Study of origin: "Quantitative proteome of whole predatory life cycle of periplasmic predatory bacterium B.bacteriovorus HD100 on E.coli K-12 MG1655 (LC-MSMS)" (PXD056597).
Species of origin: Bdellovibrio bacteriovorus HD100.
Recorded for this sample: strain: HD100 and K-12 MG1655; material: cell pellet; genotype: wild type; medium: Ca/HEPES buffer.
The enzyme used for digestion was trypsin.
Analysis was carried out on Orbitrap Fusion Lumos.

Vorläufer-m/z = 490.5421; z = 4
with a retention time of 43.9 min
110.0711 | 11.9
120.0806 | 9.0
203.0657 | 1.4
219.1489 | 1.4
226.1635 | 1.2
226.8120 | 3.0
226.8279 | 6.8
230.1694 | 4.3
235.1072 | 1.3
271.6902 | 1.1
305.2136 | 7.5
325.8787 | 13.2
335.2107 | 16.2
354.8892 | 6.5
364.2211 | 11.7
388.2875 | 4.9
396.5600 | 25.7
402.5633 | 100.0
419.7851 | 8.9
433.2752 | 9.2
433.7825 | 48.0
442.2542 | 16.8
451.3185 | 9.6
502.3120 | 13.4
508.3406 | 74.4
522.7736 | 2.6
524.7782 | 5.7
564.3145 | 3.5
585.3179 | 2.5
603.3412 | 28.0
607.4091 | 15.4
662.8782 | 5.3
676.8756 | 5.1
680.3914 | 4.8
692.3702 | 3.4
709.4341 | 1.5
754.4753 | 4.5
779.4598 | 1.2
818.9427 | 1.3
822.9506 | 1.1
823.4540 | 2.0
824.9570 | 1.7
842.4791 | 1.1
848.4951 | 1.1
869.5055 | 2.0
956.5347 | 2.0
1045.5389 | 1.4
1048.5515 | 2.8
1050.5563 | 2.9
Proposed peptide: [TMTpro]-EK[TMTpro]HSDFVGK[TMTpro], 0.99
Theoretical neutral mass: 1958.1407 Da; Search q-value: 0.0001; Protein: Ribosomal protein uS12 methylthiotransferase RimO (rimO, Q6MGT1); Location: 384-392; Taxon: Bdellovibrio bacteriovorus; Observed mass: 1958.139 Da; Order taken from the database: E1-K2
Peak assignments:
110.0711 | 11.9 immonium H
120.0806 | 9.0 immonium F
203.0657 | 1.4 int(SD)
219.1489 | 1.4 ?
226.1635 | 1.2 y1 2+
226.8120 | 3.0 ?
226.8279 | 6.8 ?
230.1694 | 4.3 ?
235.1072 | 1.3 ?
271.6902 | 1.1 ?
305.2136 | 7.5 intact tag
325.8787 | 13.2 ?
335.2107 | 16.2 b3 3+
354.8892 | 6.5 ?
364.2211 | 11.7 b4 3+
388.2875 | 4.9 ?
396.5600 | 25.7 ?
402.5633 | 100.0 b5 3+
419.7851 | 8.9 ?
433.2752 | 9.2 ?
433.7825 | 48.0 b2 2+
442.2542 | 16.8 ?
451.3185 | 9.6 y1
502.3120 | 13.4 b3 2+
508.3406 | 74.4 y2
522.7736 | 2.6 ?
524.7782 | 5.7 ?
564.3145 | 3.5 ?
585.3179 | 2.5 ?
603.3412 | 28.0 b5 2+
607.4091 | 15.4 y3
662.8782 | 5.3 ?
676.8756 | 5.1 b6 2+
680.3914 | 4.8 ?
692.3702 | 3.4 ?
709.4341 | 1.5 ?
754.4753 | 4.5 y4
779.4598 | 1.2 ?
818.9427 | 1.3 ?
822.9506 | 1.1 ?
823.4540 | 2.0 ?
824.9570 | 1.7 ?
842.4791 | 1.1 ?
848.4951 | 1.1 ?
869.5055 | 2.0 y5
956.5347 | 2.0 y6
1045.5389 | 1.4 ?
1048.5515 | 2.8 ?
1050.5563 | 2.9 ?